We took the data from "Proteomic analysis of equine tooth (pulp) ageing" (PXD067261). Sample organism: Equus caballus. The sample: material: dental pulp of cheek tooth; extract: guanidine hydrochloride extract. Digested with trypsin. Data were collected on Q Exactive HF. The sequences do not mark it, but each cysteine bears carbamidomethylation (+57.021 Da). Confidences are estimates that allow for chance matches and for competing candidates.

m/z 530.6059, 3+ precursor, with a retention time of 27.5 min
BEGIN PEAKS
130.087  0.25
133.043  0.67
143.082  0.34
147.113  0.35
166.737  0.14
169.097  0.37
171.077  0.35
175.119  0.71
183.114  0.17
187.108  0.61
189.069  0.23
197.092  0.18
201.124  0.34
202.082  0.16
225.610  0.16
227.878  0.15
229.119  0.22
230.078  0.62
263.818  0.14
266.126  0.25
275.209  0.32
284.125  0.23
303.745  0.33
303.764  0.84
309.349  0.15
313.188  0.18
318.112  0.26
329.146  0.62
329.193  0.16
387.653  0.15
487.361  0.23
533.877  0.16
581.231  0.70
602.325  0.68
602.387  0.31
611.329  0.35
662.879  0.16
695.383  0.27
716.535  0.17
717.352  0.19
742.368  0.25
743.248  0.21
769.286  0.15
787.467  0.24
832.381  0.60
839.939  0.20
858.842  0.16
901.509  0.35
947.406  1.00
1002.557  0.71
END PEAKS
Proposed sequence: VNDVCTNGQDLVKK, very high, 99%
Modified residues: only the fixed ones; Formula: C65H112N20O24S; Monoisotopic mass: 1588.7879 Da; Intensity explained: 25%; Precursor neutral mass: 1588.796 Da; Residues whose order the peaks leave open: V1-D3, V4-C5, G8-Q9, L11-V12
What each peak is:
BEGIN PEAKS
130.087  0.25 <y1-NH3>
133.043  0.67 <imm C(cam)>
143.082  0.34 <?>
147.113  0.35 <y1>
166.737  0.14 <?>
169.097  0.37 <?>
171.077  0.35 <?>
175.119  0.71 <?>
183.114  0.17 <?>
187.108  0.61 <?>
189.069  0.23 <?>
197.092  0.18 <b2-NH3>
201.124  0.34 <?>
202.082  0.16 <?>
225.610  0.16 <?>
227.878  0.15 <?>
229.119  0.22 <?>
230.078  0.62 <?>
263.818  0.14 <?>
266.126  0.25 <?>
275.209  0.32 <y2>
284.125  0.23 <?>
303.745  0.33 <?>
303.764  0.84 <?>
309.349  0.15 <?>
313.188  0.18 <?>
318.112  0.26 <?>
329.146  0.62 <b3>
329.193  0.16 <?>
387.653  0.15 <?>
487.361  0.23 <y4>
533.877  0.16 <?>
581.231  0.70 <?>
602.325  0.68 <?>
602.387  0.31 <y5>
611.329  0.35 <?>
662.879  0.16 <?>
695.383  0.27 <?>
716.535  0.17 <?>
717.352  0.19 <?>
742.368  0.25 <?>
743.248  0.21 <?>
769.286  0.15 <?>
787.467  0.24 <y7>
832.381  0.60 <?>
839.939  0.20 <?>
858.842  0.16 <?>
901.509  0.35 <y8>
947.406  1.00 <?>
1002.557  0.71 <y9>
END PEAKS